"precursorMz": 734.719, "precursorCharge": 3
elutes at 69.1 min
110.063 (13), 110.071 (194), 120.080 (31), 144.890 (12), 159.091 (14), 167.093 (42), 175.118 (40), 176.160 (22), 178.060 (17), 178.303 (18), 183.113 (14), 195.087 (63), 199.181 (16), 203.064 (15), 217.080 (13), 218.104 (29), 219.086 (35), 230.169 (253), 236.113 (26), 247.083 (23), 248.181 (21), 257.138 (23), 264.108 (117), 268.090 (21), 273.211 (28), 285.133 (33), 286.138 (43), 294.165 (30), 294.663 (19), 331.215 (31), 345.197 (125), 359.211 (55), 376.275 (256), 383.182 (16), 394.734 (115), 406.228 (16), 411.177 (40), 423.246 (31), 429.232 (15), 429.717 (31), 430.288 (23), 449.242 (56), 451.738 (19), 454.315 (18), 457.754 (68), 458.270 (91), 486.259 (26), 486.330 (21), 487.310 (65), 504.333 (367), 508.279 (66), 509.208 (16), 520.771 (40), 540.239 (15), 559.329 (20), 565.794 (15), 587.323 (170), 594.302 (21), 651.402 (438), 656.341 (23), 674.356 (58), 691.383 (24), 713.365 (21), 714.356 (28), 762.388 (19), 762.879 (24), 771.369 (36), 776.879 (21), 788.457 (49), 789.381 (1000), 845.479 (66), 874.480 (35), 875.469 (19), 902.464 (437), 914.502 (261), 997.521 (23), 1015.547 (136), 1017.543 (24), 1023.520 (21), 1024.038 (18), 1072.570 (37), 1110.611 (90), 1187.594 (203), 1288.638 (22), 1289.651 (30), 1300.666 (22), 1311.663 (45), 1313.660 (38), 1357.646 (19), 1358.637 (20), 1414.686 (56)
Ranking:
- [TMT6plex]-DLESDIIGDTS[Dehydrated]GHFQK[TMT6plex] (0.90)
Modifications: a TMT 6/10/11-plex tag on the N-terminus, dehydration on S11 and a TMT 6/10/11-plex tag on K16 | Formula: C91[13C]8H154N22[15N]2O32 | Monoisotopic mass: 2201.1370 Da | Intensity explained: 80% | Neutral mass: 2201.135 Da | Residues the ladder does not order: L2-E3
Assigned peaks: 110.071: imm H | 120.080: imm F | 167.093: internal GH-CO | 195.087: internal GH | 203.064: internal SD | 217.080: internal ES | 230.169: cleaved tag | 257.138: internal HF-CO | 264.108: internal S[Dehydrated]GH | 285.133: internal HF | 286.138: internal IGD | 345.197: b1 | 376.275: y1 | 394.734: y4++ | 411.177: internal S[Dehydrated]GHF | 423.246: y5++ | 429.232: internal SDII | 430.288: a2 | 449.242: y6-NH3++ | 457.754: y6++ | 487.310: y2-NH3 | 504.333: y2 | 508.279: y7++ | 559.329: a3 | 565.794: y8++ | 587.323: b3 | 594.302: y9++ | 651.402: y3 | 656.341: b4-H2O | 674.356: b4 | 771.369: b5-H2O | 788.457: y4 | 789.381: b5 | 845.479: y5 | 902.464: b6 | 914.502: y6 | 1015.547: b7 | 1072.570: b8 | 1187.594: b9 | 1288.638: b10 | 1289.651: b10 iso1 | 1414.686: b12

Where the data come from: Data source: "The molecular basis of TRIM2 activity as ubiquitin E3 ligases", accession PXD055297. The study's record names Homo sapiens and Mus musculus. Conditions of this sample: method: TMT isobaric labelling, high pH reversed-phase fractionation, nanoLC-MS/MS DDA; fraction: fraction 10. Proteins were digested with trypsin. Fragmentation by HCD.